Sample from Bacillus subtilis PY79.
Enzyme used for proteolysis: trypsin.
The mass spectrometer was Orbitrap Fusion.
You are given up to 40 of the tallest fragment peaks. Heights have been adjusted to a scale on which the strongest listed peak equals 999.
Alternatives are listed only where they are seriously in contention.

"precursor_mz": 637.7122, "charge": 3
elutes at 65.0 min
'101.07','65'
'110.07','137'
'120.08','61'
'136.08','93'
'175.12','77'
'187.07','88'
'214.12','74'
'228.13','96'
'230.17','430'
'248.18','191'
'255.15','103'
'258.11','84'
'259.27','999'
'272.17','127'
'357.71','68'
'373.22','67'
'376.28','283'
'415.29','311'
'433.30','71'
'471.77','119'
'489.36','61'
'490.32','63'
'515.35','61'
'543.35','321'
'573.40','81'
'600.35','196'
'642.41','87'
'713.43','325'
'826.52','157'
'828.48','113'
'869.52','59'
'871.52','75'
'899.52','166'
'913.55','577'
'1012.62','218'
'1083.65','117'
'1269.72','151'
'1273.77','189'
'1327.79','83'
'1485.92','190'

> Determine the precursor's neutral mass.
Mass (neutral) 1910.115 Da, computed as (m/z − 1.00728) × 3.

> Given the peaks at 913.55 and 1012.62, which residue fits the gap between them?
They sit 99.07 apart, and that matches valine (V) (residue mass 99.07).

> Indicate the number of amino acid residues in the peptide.
16 residues in total.

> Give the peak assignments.
ion	m/z
imm. Q	101.07
y1	175.12
int GE	187.07
int QV	228.13
intact tag	230.17
y2-NH3	255.15
int GEA	258.11
y2	272.17
y3	373.22
b2	415.29
a3	515.35
b3	543.35
y5	600.35
b4	642.41
y6	713.43
y7	826.52
b6	828.48
a7	871.52
b7	899.52
y8	913.55
y9	1012.62
y10	1083.65
y12	1269.72

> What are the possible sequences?
1. GK(tmt)QVGEAVSILNLTPR [almost certain]

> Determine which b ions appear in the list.
b2, b3, b4, b6 and b7.

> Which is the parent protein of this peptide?
Large ribosomal subunit protein uL22 (rplV, P42060), residues 26 to 41.